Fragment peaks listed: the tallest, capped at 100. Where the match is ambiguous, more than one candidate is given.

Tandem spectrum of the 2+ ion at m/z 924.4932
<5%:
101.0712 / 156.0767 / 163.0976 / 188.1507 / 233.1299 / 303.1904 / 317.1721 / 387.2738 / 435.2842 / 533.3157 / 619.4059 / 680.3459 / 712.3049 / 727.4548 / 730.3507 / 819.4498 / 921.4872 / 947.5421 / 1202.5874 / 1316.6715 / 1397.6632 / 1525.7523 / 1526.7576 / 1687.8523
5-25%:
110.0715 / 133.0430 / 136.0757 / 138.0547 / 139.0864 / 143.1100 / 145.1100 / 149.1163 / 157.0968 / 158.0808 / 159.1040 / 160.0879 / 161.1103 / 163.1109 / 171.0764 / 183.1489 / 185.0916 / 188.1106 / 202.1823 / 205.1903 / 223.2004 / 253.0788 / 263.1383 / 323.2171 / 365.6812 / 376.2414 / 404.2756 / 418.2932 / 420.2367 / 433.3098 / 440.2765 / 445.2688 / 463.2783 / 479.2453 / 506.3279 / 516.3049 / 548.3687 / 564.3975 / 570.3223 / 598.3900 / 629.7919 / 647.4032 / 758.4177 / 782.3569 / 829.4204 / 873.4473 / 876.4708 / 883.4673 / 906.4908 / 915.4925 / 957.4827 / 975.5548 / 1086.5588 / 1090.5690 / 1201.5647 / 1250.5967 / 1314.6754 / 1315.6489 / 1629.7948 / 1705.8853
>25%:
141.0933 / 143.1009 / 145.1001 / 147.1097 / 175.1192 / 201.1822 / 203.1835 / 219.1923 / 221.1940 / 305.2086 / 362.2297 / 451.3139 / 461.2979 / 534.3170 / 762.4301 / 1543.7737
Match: (itraq8)-GTAIDGGVDC(cam)FK(itraq8) (prob. 0.99)
Molecular formula: C66[13C]14H130N20[15N]2O25S
Calculated monoisotopic mass: 1846.9709 Da
Error: +0.5 ppm
Share of listed intensity explained: 29%
From protein: Lysophospholipid acyltransferase 7 (C7M84_011878, A0A3R7SPR2)
Species: Penaeus vannamei
Measured neutral mass: 1846.972 Da
What each peak is:
451.3139: y1
762.4301: b5
362.2297: b1
534.3170: b3
647.4032: b4
758.4177: y3
1086.5588: y7
1090.5690: b9
463.2783: b2
876.4708: b7
133.0430: imm. C(cam)
433.3098: y1-H2O
975.5548: b8
915.4925: precursor-H2O²⁺
506.3279: a3
1201.5647: y8
598.3900: y2
873.4473: y4
1314.6754: y9
445.2688: b2-H2O
1250.5967: b10
516.3049: b3-H2O
819.4498: b6
947.5421: a8
435.2842: a2
619.4059: a4
1397.6632: b11

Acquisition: The sample derives from Penaeus vannamei. Experimental condition: material: hepatopancreas; treatment: white spot syndrome virus infection; time: 12 h post infection. Proteins were proteolysed with trypsin. Instrument | Q Exactive HF.